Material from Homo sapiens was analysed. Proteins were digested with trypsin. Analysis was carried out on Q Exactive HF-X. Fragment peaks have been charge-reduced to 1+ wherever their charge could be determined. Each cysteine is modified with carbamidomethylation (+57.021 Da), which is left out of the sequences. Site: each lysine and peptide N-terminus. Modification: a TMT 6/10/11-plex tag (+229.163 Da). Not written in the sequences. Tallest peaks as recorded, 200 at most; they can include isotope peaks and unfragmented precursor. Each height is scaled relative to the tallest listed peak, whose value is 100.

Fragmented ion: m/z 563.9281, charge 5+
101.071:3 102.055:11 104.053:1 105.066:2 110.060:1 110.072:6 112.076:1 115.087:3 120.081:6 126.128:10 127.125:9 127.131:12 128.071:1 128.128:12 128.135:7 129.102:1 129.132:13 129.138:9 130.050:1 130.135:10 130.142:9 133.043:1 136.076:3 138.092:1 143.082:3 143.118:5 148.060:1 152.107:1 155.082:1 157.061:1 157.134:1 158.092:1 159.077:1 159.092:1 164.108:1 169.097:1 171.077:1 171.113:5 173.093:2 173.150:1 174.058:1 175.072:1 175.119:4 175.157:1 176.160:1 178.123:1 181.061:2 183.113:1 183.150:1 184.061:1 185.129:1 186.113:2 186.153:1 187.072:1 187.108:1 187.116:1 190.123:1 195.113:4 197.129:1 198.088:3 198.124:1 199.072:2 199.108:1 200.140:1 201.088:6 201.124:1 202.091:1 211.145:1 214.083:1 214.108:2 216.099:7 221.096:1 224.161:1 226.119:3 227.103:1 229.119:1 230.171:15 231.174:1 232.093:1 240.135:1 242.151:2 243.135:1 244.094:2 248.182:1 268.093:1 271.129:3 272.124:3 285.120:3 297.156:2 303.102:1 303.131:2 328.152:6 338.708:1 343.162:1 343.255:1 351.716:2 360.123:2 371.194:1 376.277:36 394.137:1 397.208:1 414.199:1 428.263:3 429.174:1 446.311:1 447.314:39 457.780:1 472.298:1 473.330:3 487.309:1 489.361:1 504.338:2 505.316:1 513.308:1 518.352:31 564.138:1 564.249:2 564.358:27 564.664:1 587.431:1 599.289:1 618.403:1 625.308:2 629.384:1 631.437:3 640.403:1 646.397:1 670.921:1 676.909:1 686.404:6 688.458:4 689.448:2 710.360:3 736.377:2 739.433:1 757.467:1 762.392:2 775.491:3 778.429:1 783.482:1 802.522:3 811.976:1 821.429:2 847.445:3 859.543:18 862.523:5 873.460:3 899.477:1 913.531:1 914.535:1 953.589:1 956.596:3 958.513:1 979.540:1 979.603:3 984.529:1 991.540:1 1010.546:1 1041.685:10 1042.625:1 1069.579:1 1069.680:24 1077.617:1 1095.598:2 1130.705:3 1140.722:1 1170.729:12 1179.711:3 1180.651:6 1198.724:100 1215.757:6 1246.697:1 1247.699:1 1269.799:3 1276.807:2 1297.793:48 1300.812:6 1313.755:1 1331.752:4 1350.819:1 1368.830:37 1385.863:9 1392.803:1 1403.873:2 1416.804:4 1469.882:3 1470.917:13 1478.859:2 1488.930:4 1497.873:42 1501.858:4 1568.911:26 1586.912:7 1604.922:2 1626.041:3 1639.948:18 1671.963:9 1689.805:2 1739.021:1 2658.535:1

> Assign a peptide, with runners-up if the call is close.
KSQGPLEVAEAAVSQSSGLAAK - firm

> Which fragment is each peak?
1198.724 = b7, 1297.793 = b8, 1497.873 = b10, 447.314 = y2, 1368.830 = b9, 376.277 = y1, 518.352 = y3, 1568.911 = b11, 1069.680 = b6, 1639.948 = b12, 859.543 = b4, 230.171 = tag ion, 129.132 = reporter ion, 1170.729 = a7, 128.128 = reporter ion, 127.131 = reporter ion, 102.055 = imm E, 126.128 = reporter ion, 130.135 = reporter ion, 1041.685 = a6, 130.142 = reporter ion, 129.138 = reporter ion, 127.125 = reporter ion, 128.135 = reporter ion, 216.099 = SQ internal, 201.088 = AE internal, 143.118 = VA-CO internal, 862.523 = y7, 171.113 = VA internal, 688.458 = y5, 1269.799 = a8, 775.491 = y6, 956.596 = b5, 101.071 = imm Q, 272.124 = AEA internal, 198.088 = SQ-H2O internal, 802.522 = b3, 143.082 = AA internal, 631.437 = y4, 115.087 = AA-CO internal, 285.120 = SQS-H2O internal, 1469.882 = a10, 303.131 = SQS internal, 173.093 = AE-CO internal, 242.151 = AAV internal, 229.119 = EV internal, 1077.617 = y9, 214.083 = SSG-H2O internal, 231.174 = tag ion iso1, 1739.021 = b13, 343.162 = AEAA internal, 201.124 = EV-CO internal, 187.108 = VS internal, 157.134 = LA-CO internal, 224.161 = y2^2+, 397.208 = GPLE internal, 371.194 = VAEA internal, 185.129 = LA internal, 169.097 = VS-H2O internal, 1350.819 = b9-H2O, 157.061 = SS-H2O internal, 587.431 = b1, 202.091 = AE internal iso1, 155.082 = GP internal, 183.150 = PL-CO internal, 211.145 = PL internal, 175.072 = SS internal, 232.093 = SSG internal, 913.531 = b14^2+, 243.135 = LE internal

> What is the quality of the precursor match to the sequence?
Expected m/z 563.9285; deviation -0.7 ppm.

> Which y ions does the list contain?
y1, y2, y3, y4, y5, y6, y7 and y9.

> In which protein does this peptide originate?
Core histone macro-H2A.2 (MACROH2A2, Q9P0M6), residues 250 to 271.